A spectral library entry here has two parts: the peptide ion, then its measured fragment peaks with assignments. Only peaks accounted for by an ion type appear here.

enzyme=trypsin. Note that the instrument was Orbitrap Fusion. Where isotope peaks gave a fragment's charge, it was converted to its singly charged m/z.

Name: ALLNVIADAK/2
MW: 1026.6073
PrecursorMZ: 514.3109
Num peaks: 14
129.102 32 y1-H2O
130.086 10 y1-NH3
147.113 31 y1
157.134 100 a2
185.128 55 b2
200.139 9 y2-H2O
218.150 35 y2
327.201 17 LNV internal
404.214 19 y4
517.295 24 y5
616.364 19 y6
713.379 6 y7-NH3
730.405 40 y7
843.491 16 y8
Match probability: 99%

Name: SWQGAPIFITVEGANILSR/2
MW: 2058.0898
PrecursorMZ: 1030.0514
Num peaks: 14
159.092 28 imm W
186.088 22 QG internal
246.122 23 a2
257.123 19 QGA internal
262.152 13 y2
274.119 37 b2
358.213 32 y3-NH3
730.419 14 y7
859.458 34 y8
958.532 19 y9
1059.569 40 y10
1172.643 19 y11
1319.736 19 y12
1529.873 100 y14
Match probability: 99%

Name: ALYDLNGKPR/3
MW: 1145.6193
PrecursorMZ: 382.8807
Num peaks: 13
112.087 3 imm R-NH3
136.076 100 imm Y
157.134 54 a2
158.092 4 y1-NH3
175.119 22 y1
185.128 9 b2
272.171 10 y2
400.223 7 y7²⁺
457.287 10 y4
554.303 5 y5-NH3
571.331 15 y5
684.412 18 y6
799.438 7 y7
Match probability: 99%

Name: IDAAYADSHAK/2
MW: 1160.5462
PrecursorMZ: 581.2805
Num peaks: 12
110.071 38 imm H
129.102 42 y1-H2O
136.075 37 imm Y
201.123 51 a2
218.150 11 y2
229.119 100 b2
300.155 56 b3
355.207 12 y3
442.240 32 y4
628.301 35 y6
791.364 70 y7
933.436 20 y9
Match probability: 99%